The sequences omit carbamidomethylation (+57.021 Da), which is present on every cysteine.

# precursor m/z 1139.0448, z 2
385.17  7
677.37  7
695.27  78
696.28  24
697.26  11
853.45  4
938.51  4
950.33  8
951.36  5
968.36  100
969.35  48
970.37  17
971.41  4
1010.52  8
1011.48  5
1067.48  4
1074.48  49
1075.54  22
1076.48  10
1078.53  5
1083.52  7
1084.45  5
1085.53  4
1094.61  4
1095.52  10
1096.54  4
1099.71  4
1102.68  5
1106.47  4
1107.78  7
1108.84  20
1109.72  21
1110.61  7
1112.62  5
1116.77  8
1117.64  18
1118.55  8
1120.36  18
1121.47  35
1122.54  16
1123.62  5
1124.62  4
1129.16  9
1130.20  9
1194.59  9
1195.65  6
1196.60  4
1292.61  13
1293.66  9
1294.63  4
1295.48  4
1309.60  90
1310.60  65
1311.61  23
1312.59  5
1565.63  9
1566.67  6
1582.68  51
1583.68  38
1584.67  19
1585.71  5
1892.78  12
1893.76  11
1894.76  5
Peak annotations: b3 at 385.17 | y7-H2O at 677.37 | y7 at 695.27 | y7 13C at 696.28 | a7 at 853.45 | y10-H2O at 950.33 | y10 at 968.36 | y10 13C at 969.35 | a9 at 1067.48 | b9-NH3 at 1078.53 | b9 at 1095.52 | b9 13C at 1096.54 | b10 at 1194.59 | b10 13C at 1195.65 | b11-NH3 at 1292.61 | b11-NH3 13C at 1293.66 | y13 at 1295.48 | b11 at 1309.60 | b11 13C at 1310.60 | b14-NH3 at 1565.63 | b14-NH3 13C at 1566.67 | b14 at 1582.68 | b14 13C at 1583.68 | y18 at 1892.78 | y18 13C at 1893.76
Likeliest peptide: RVEPWNVTLVDTGDSSMTGGR, 90%
PTMs: none
Intensity explained: 59%
Bond coverage: 6 of 20
Neutral mass: 2276.075 Da
Residues whose order the peaks leave open: R1-E3, P4-T8, T12-D14, S15-R21

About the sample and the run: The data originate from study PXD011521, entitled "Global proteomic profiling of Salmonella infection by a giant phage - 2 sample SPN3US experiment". Cells pelleted and boiled in SDS buffer; SDS-PAGE with six gel slices per lane; TCEP reduction, iodoacetamide alkylation, trypsin digestion; label-free HPLC-ESI-MS/MS on an LTQ Orbitrap Velos Pro. The peptides come from proteins digested with trypsin. Instrument used: LTQ Orbitrap Velos. Fragments were measured at unit resolution, so match them within 0.5 m/z.